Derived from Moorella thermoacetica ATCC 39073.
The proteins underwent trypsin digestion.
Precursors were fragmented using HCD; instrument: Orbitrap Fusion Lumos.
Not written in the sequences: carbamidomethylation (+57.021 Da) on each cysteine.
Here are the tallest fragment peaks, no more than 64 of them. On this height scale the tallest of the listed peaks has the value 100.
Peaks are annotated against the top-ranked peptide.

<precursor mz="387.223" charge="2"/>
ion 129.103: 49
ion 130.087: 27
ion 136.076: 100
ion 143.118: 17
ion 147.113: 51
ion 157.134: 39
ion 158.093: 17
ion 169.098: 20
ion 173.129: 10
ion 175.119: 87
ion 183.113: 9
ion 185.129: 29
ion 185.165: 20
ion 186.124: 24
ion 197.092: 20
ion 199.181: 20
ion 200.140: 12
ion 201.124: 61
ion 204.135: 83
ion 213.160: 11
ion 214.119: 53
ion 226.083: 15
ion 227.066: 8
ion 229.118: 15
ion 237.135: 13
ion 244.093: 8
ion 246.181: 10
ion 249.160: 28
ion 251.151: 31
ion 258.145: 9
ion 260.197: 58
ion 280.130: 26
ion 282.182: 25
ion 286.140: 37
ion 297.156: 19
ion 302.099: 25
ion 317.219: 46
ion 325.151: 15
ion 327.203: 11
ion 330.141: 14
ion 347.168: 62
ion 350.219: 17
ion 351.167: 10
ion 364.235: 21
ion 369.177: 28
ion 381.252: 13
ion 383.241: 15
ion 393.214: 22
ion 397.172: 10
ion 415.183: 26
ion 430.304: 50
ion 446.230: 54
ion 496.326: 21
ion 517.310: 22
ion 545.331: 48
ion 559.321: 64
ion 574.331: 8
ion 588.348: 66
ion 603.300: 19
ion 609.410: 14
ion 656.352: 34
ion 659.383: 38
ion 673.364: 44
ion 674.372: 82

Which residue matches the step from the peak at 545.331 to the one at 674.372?
gap=129.041; residue=glutamate (E); residue mass=129.043

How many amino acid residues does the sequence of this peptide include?
Peptide length = 7 residues.

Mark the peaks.
147.113,y1 +K
260.197,y2 +I
430.304,y4 +GI
545.331,y5 +D
674.372,y6 +E
229.118,b2 +VE
129.103,y1-H2O
130.087,y1-NH3
201.124,a2
286.140,internal DGI
302.099,internal EDG
415.183,internal EDGI

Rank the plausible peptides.
VEDGIIK
Assignment confidence: 99%
Could also be: -
Probably co-isolated: VNLVGDR [z=2] - y1 175.119, b2 214.119, b3 327.203, y3 347.168, y5 559.321, y6 673.364